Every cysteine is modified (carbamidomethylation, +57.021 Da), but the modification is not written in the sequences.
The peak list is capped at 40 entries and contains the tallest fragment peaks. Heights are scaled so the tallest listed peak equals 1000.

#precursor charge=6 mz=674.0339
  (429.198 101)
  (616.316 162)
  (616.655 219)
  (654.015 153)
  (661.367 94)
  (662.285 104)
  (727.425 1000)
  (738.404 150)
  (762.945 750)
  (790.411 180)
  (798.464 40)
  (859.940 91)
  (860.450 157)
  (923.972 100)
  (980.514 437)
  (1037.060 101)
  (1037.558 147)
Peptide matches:
* LQVIVDHALKGEHYDQLIAADNAAGNQVVRDAIAALVK	45%
* IQVIVDHALKGEHYDQLIAADNAAGNQVVRDAIAALVK	15%
Neutral mass: 4038.160 Da
Annotated peaks, taking the likeliest candidate:
727.425: y14(2+)
762.945: y15(2+)
798.464: y16(2+)
859.940: b15(2+)
923.972: b16(2+)
616.316: b16(3+)
980.514: b17(2+)
654.015: b17(3+)
1037.060: b18(2+)
616.655: b16(3+) iso1
1037.558: b18(2+) iso1

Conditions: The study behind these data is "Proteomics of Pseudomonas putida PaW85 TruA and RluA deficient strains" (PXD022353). Source species: Pseudomonas putida KT2440. Experimental condition: strain: PaW85 (KT2440 isogenic); material: whole cells; genotype: rluA deletion; medium: M9 glucose + casamino acids; time: mid-log phase. Digestion was done with trypsin. Acquired on LTQ Orbitrap XL.